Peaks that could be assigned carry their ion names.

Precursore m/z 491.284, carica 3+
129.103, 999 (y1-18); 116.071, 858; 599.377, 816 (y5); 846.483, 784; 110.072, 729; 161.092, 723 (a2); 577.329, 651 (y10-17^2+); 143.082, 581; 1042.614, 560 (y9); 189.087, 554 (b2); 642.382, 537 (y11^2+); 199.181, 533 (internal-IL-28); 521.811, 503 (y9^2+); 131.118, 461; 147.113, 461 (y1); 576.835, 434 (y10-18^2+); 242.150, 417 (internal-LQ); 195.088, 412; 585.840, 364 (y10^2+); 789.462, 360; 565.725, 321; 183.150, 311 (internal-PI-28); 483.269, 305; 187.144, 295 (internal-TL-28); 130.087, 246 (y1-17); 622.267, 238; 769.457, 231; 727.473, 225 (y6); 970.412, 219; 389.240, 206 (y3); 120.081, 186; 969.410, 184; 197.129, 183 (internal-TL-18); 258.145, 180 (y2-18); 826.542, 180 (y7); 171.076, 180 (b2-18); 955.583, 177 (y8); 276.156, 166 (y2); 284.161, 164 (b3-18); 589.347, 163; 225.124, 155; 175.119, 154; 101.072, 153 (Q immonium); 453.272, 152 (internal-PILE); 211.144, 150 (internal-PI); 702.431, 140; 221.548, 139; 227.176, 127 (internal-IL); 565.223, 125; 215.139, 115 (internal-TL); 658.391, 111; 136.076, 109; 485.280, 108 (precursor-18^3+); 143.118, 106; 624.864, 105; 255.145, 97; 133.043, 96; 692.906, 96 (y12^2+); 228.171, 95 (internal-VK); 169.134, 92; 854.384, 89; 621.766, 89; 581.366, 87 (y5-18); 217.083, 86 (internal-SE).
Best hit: STLQSEVKPILEK
Certainty: 0.99
Chemical formula: C65H114N16O22
Neutral mass: 1470.830 Da
Residues whose order the peaks leave open: P9-I10

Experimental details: Derived from Homo sapiens. Sample conditions: material: bladder tissue; method: LC-MS/MS, Q Exactive HF. How were the ions fragmented? By HCD.